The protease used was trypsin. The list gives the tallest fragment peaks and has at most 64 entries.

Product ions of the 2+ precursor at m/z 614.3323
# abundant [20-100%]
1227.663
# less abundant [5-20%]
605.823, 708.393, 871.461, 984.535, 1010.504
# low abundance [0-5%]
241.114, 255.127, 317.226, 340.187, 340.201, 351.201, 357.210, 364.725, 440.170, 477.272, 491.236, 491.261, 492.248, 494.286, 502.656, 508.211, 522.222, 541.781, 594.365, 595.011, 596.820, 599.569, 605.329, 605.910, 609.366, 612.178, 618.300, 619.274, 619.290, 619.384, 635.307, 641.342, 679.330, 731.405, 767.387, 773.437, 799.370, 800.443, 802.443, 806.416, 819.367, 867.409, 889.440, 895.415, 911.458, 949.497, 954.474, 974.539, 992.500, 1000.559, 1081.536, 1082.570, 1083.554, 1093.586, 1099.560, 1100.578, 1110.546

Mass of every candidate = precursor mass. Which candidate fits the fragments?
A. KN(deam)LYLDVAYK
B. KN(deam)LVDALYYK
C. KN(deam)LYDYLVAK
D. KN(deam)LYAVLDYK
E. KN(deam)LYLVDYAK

It is C, KN(deam)LYDYLVAK.

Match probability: 0.98
Labelled peaks:
- 340.187: b3-NH3
- 357.210: b3
- 541.781: y9-NH3++
- 605.329: prec-H2O++
- 605.823: prec-NH3++
- 635.307: b5
- 708.393: y6
- 871.461: y7
- 911.458: b7
- 984.535: y8
- 992.500: b8-H2O
- 1010.504: b8
- 1081.536: b9
- 1099.560: y9
- 1227.663: prec